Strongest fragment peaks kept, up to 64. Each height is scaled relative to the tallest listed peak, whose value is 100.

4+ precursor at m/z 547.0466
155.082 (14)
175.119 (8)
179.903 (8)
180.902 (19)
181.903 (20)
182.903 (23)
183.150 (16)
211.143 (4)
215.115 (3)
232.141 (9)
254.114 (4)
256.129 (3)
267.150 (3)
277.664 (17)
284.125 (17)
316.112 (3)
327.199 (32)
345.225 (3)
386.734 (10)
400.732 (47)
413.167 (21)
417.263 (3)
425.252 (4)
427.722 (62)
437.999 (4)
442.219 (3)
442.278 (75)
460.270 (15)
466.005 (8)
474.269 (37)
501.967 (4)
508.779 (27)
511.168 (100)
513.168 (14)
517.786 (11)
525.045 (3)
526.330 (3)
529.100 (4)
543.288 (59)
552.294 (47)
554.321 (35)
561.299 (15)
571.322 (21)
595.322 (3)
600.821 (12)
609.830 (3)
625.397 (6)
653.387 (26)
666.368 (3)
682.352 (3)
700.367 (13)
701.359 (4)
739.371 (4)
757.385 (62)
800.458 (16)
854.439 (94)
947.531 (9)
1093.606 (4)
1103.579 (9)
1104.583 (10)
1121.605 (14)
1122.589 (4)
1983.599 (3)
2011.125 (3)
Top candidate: RFLHVFFSSPLPGEEPIGR
Chance of being right: 99%
Other contenders: none
PTMs: none
Monoisotopic mass: 2184.1480 Da
Explained intensity: 70%
Bonds covered: 16 of 18
Taxon: Homo sapiens
Neutral mass: 2184.157 Da
Residues the ladder does not order: R1-L3
Fragment annotation:
155.082: internal-PG
175.119: y_1+
183.150: internal-PL-CO
211.143: internal-PL
215.115: y_2-NH3+
232.141: y_2+
277.664: b_4++
284.125: internal-PGE
316.112: internal-GEE
327.199: b_5++
345.225: y_3+
400.732: b_6++
413.167: internal-PGEE
417.263: b_3+
425.252: y_4-NH3+
427.722: y_8++
442.278: y_4+
474.269: b_7++
508.779: b_8-H2O++
517.786: b_8++
526.330: a_4+
552.294: b_9-H2O++
554.321: b_4+
561.299: b_9++
571.322: y_5+
600.821: b_10-H2O++
609.830: b_10++
625.397: a_5+
653.387: b_5+
666.368: b_11++
682.352: y_6-H2O+
700.367: y_6+
739.371: y_7-H2O+
757.385: y_7+
800.458: b_6+
854.439: y_8+
947.531: b_7+
1103.579: b_9-H2O+
1104.583: b_9-H2O+ isotope

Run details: This sample is of Homo sapiens origin. The sample: treatment: SP1 motif DNA; method: label-free; digestion: trypsin and LysC. The sample was digested using trypsin. Fragmentation was carried out by HCD.